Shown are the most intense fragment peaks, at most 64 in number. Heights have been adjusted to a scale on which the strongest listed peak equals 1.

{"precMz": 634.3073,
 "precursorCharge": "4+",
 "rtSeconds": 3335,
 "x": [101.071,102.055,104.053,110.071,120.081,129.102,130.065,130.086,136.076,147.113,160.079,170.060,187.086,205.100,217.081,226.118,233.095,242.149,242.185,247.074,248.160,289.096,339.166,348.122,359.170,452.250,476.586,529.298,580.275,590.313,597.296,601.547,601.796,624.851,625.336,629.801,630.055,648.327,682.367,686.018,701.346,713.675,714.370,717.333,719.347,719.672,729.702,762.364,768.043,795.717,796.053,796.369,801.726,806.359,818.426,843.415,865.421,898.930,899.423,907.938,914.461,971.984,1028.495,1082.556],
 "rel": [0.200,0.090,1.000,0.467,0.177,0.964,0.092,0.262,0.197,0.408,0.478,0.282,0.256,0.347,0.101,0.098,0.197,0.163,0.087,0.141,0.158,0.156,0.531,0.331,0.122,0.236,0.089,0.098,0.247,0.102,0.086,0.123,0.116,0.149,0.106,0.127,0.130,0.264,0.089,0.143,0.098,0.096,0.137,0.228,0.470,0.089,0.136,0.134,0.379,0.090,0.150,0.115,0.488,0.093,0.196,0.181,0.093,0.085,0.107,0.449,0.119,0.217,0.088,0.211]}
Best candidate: MTDMLKEEEERLQLAHSNMTK (0.99)
Mods: none | Elemental formula: C104H176N30O37S3 | Cleavages seen: 13 of 20 | Taxon: Homo sapiens | Measured neutral mass: 2533.200 Da | Order not shown by the fragments: E10-A15, S17-N18
Peak assignments:
Q immonium: 101.071
E immonium: 102.055
M immonium: 104.053
H immonium: 110.071
y1-18: 129.102
y1-17: 130.086
y1: 147.113
a2: 205.100
int TD: 217.081
b2: 233.095
int LQ: 242.149
int LK: 242.185
int DM: 247.074
y2: 248.160
b3: 348.122
y6(2+): 359.170
y12(3+): 476.586
y5: 580.275
y20(4+): 601.547
y20(4+) iso1: 601.796
parent-18(4+): 629.801
parent-17(4+): 630.055
y16(3+): 648.327
y17(3+): 686.018
y12(2+): 714.370
y6: 717.333
b18(3+): 719.347
y18(3+): 729.702
y19(3+): 768.043
y20(3+): 801.726
y14(2+): 843.415
y15-18(2+): 898.930
y15-17(2+): 899.423
y15(2+): 907.938
y16(2+): 971.984

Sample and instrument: Sampled organism(s): Homo sapiens. Sample details: material: ejaculated spermatozoa. Proteolysis was carried out with trypsin. Fragment ions were generated by HCD.